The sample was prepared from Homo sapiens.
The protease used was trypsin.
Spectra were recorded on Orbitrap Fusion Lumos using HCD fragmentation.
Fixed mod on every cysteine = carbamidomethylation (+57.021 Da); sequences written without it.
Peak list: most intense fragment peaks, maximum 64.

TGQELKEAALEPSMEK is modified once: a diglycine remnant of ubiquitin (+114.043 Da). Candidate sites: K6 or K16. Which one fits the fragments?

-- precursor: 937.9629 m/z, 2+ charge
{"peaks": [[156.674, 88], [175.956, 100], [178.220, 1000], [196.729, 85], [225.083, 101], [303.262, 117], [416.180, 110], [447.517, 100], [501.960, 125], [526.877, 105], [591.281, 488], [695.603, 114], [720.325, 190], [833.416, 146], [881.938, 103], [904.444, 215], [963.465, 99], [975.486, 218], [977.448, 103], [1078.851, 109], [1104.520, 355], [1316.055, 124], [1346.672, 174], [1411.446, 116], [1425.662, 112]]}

The modification is located at K6, i.e. TGQELK[+114.0429]EAALEPSMEK. y5+ at 591.281, y9+ at 975.486 and y10+ at 1104.520 will fit K6 but will not fit K16.

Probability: 99%
Ion assignments: 416.180 b4+; 591.281 y5+; 720.325 y6+; 833.416 y7+; 904.444 y8+; 975.486 y9+; 1104.520 y10+; 1346.672 y11+